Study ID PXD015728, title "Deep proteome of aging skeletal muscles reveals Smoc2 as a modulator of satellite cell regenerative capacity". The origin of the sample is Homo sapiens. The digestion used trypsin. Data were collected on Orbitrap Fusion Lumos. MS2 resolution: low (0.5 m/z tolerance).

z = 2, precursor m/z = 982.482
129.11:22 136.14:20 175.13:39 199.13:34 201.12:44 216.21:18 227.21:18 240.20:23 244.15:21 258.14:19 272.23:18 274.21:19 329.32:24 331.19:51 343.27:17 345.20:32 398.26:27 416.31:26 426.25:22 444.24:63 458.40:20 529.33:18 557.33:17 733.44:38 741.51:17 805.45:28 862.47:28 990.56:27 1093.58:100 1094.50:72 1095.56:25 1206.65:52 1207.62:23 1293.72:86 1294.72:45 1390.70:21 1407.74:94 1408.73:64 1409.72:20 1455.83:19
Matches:
  ISGADINSICQESGMLAVR [very high, 99%]
Chemical formula: C80H138N24O29S2
Monoisotopic mass: 1962.9503 Da
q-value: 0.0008
Protein match: 26S proteasome regulatory subunit 6B (PSMC4, P43686)
Residues: 370-388
Observed mass: 1962.949 Da
Fragment ions: y1 (175.13), b2 (201.12), b3-H2O (240.20), b3 (258.14), y2 (274.21), b4 (329.32), y3 (345.20), a5 (416.31), b5-H2O (426.25), b5 (444.24), y4 (458.40), a6 (529.33), b6 (557.33), y7 (733.44), b8-NH3 (741.51), y8 (862.47), y9 (990.56), y10 (1093.58), y10 M+1 (1094.50), y11 (1206.65), y11 M+1 (1207.62), y12 (1293.72), y12 M+1 (1294.72), y13-NH3 (1390.70), y13 (1407.74), y13 M+1 (1408.73)